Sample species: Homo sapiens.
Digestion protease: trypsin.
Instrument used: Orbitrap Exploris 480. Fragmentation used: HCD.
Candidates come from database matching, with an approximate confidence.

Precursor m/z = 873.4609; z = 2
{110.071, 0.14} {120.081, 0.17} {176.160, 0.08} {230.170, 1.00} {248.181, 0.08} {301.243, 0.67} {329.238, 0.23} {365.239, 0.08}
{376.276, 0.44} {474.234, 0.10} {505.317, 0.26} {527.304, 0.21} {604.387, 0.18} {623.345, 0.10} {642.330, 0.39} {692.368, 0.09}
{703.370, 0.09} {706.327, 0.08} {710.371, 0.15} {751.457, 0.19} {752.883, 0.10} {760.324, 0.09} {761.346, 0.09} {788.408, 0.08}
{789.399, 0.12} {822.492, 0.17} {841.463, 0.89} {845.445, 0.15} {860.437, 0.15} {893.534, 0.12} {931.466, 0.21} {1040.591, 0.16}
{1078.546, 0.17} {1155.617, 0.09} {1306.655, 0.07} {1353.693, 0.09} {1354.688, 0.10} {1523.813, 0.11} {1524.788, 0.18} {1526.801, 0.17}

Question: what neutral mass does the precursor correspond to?
It comes to 1744.907 Da, via (m/z − 1.00728) × 2.

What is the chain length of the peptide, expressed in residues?
11 residues in total.

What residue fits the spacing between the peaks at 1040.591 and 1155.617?
With a residue mass of 115.027, aspartate (D) matches the gap of 115.026.

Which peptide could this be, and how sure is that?
[TMT6plex]-VM[Oxidation]DDFAAFVEK[TMT6plex]
ID confidence: 0.99

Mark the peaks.
120.081 is immonium F; 230.170 is tag ion; 301.243 is a1; 329.238 is b1; 376.276 is y1; 505.317 is y2; 527.304 is b3-CH4SO; 604.387 is y3; 642.330 is b4-CH4SO; 706.327 is b4; 751.457 is y4; 789.399 is b5-CH4SO; 822.492 is y5; 841.463 is precursor-CH4SO++; 860.437 is b6-CH4SO; 893.534 is y6; 931.466 is b7-CH4SO; 1040.591 is y7; 1078.546 is b8-CH4SO; 1155.617 is y8; 1306.655 is b10-CH4SO; 1353.693 is y10-CH4SO; 1354.688 is y10-CH4SO 13C

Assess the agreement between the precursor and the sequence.
Calc. m/z 873.4629, error -2.2 ppm.

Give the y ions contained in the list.
y1, y2, y3, y4, y5, y6, y7 and y8.